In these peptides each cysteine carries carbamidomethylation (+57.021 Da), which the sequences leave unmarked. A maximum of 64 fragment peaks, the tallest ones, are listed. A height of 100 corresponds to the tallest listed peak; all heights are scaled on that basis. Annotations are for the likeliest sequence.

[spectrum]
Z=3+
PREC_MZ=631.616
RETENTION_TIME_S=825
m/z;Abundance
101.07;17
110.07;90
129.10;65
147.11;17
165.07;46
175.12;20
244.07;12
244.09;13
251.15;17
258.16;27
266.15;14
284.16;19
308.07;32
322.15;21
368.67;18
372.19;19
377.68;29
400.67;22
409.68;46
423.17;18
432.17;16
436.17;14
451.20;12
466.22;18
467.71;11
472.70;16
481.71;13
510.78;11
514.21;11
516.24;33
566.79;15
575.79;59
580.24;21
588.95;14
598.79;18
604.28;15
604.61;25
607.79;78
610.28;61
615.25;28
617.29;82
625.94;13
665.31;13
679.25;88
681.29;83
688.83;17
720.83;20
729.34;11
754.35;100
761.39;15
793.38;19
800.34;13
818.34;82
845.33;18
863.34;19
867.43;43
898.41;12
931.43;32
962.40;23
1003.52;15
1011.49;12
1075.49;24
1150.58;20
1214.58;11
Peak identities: 101.07 is immonium Q, 110.07 is immonium H, 175.12 is y1, 244.07 is b2-CH4SO, 244.09 is internal QD, 251.15 is internal LH, 258.16 is y2-CH4SO, 266.15 is internal PSV-H2O, 284.16 is internal PSV, 308.07 is b2, 322.15 is y2, 372.19 is internal KQD, 377.68 is y6-CH4SO++, 400.67 is y6-H2O++, 409.68 is y6++, 423.17 is b7-H2O++, 432.17 is b7++, 436.17 is b3, 451.20 is y3, 466.22 is y7++, 472.70 is b8-H2O++, 481.71 is b8++, 516.24 is y4-CH4SO, 575.79 is y10-CH4SO++, 580.24 is y4, 598.79 is y10-H2O++, 607.79 is y10++, 610.28 is parent-CH4SO+++, 615.25 is b5-CH4SO, 617.29 is y5-CH4SO, 625.94 is parent-NH3+++, 665.31 is y11++, 679.25 is b5, 681.29 is y5, 720.83 is y12-NH3++, 729.34 is y12++, 754.35 is y6-CH4SO, 761.39 is y13-CH4SO++, 793.38 is y13++, 800.34 is y6-H2O, 818.34 is y6, 845.33 is b7-H2O, 863.34 is b7, 867.43 is y7-CH4SO, 898.41 is b8-CH4SO, 931.43 is y7, 962.40 is b8, 1011.49 is b9-CH4SO, 1075.49 is b9, 1150.58 is y10-CH4SO, 1214.58 is y10
First choice: M(ox)CKQDPSVLHTEEM(ox)R, almost certain
Mods: oxidation on M1 and oxidation on M14 | Chemical formula: C75H125N23O28S3 | Theoretical neutral mass: 1891.8227 Da | Matched intensity: 85% | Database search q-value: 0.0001 | Neutral mass: 1891.826 Da | Order taken from the database: M1-C2, P6-S7

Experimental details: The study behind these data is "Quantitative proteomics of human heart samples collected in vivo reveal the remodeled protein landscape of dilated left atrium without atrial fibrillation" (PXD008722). The sample is from Homo sapiens. Sample conditions: material: right atrium biopsy; clinical group: mitral valve regurgitation; fraction: 3. The sample was digested using trypsin. How were the spectra acquired? On Q Exactive, using HCD.